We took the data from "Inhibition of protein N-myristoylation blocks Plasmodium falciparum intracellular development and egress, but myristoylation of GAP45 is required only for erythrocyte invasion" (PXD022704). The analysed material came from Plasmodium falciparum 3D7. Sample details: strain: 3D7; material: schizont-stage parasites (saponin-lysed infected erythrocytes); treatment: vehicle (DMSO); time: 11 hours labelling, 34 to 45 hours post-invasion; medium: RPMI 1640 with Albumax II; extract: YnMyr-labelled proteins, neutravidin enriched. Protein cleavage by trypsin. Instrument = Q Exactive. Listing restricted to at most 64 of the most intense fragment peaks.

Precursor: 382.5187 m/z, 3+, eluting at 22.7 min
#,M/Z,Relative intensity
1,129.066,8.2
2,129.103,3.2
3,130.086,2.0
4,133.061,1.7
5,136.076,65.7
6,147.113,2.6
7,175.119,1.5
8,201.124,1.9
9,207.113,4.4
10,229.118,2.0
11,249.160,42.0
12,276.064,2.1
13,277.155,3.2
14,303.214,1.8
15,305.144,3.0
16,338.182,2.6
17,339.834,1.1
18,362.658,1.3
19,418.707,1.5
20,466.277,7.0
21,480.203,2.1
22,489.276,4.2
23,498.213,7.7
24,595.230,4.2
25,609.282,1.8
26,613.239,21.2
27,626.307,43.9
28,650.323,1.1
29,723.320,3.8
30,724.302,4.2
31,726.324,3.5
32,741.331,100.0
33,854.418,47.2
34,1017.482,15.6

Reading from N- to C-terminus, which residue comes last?
K, that is, lysine.

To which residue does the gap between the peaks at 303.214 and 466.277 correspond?
Gap of 163.063 observed, consistent with residue mass 163.063 for tyrosine (Y).

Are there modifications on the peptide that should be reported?
The answer is yes: carbamidomethylation on C6.

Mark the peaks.
129.066 is b2 | 129.103 is y1-H2O | 130.086 is y1-NH3 | 136.076 is Y immonium | 147.113 is y1 | 201.124 is internal ID-CO | 229.118 is internal ID | 249.160 is internal YI-CO | 276.064 is internal DC[Carbamidomethyl] | 277.155 is internal YI | 303.214 is y2 | 305.144 is y4-NH3^2 | 339.834 is y7^3 | 362.658 is y5-NH3^2 | 418.707 is y6-H2O^2 | 466.277 is y3 | 480.203 is internal C[Carbamidomethyl]YR | 595.230 is internal DC[Carbamidomethyl]YR | 609.282 is y4-NH3 | 626.307 is y4 | 723.320 is y5-H2O | 724.302 is y5-NH3 | 741.331 is y5 | 854.418 is y6 | 1017.482 is y7

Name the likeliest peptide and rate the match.
#1 GAYIDC[Carbamidomethyl]YRK - firm, 99%